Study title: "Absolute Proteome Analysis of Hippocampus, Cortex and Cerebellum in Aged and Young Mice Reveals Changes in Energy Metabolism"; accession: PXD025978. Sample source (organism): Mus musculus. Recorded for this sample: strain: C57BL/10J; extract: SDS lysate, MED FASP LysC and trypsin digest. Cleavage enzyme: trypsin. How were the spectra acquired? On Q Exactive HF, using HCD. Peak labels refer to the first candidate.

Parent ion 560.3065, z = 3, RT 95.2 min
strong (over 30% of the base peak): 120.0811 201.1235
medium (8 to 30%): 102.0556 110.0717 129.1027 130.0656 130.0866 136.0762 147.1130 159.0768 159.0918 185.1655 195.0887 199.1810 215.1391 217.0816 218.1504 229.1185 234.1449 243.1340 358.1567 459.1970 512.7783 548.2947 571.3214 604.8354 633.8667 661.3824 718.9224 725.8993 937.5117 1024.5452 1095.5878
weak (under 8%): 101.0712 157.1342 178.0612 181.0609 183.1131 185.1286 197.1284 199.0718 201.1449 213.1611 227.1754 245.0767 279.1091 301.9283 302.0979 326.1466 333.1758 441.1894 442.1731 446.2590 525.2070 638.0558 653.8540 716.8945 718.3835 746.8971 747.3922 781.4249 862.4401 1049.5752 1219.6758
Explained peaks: 147.1130 = y1 | 234.1449 = y2 | 781.4249 = y6 | 937.5117 = y8 | 1024.5452 = y9 | 512.7783 = y9^2+ | 1095.5878 = y10 | 548.2947 = y10^2+ | 604.8354 = y11^2+ | 661.3824 = y12^2+ | 725.8993 = y13^2+ | 229.1185 = b2 | 129.1027 = y1-H2O | 130.0866 = y1-NH3 | 716.8945 = y13-H2O^2+ | 201.1235 = a2 | 157.1342 = internal LA-CO | 159.0768 = internal AS | 185.1286 = internal LA | 199.1810 = internal LL-CO | 215.1391 = internal LE-CO | 227.1754 = internal LL | 243.1340 = internal LE | 102.0556 = immonium E | 136.0762 = immonium Y
Possible identities:
1) DLELLASGVDRYISK, confident
Modifications: none
Calculated monoisotopic mass: 1677.8938 Da
Explained intensity: 57%
Cleavages seen: 9 of 14
Observed mass: 1677.898 Da